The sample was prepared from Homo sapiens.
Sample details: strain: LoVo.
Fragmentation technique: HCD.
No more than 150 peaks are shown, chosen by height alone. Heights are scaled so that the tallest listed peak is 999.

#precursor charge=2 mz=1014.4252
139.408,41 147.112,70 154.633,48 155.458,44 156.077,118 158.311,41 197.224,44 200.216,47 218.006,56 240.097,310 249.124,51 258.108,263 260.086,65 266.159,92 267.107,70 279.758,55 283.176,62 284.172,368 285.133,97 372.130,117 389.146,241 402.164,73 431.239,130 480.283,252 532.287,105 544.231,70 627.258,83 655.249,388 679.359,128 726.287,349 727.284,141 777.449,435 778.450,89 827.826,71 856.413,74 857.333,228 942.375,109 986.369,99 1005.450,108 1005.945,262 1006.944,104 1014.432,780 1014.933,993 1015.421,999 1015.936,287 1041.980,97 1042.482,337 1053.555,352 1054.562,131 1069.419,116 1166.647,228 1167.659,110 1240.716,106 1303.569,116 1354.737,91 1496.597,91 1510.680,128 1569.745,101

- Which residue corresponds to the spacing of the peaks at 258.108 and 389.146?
  The residue mass of methionine (M) is 131.040, which matches the gap of 131.038.

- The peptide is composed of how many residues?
  The peptide has 16 residues.

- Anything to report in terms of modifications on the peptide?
  Yes, it carries acetylation on the N-terminus.

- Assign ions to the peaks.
  1014.933,precursor 2+ isotope
1014.432,precursor 2+
655.249,b5
284.172,y2
726.287,b6
1042.482,y8
240.097,b2-H2O
258.108,b2
389.146,b3
857.333,b7
727.284,b6 isotope
431.239,y3
679.359,y5
1510.680,y12
1069.419,b9-H2O
532.287,y4
986.369,b8
285.133,internal-FH
266.159,y2-H2O
627.258,a5
267.107,internal-EH
147.112,y1
249.124,internal-FT

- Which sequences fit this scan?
  (ac)-SQMEHAMETMMFTFHK
Confidence in the match: very strong, 99%

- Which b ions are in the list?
  b2, b3, b5, b6, b7 and b8.

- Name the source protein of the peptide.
  Protein S100-A10 (S100A10, P60903), residues 3 to 18.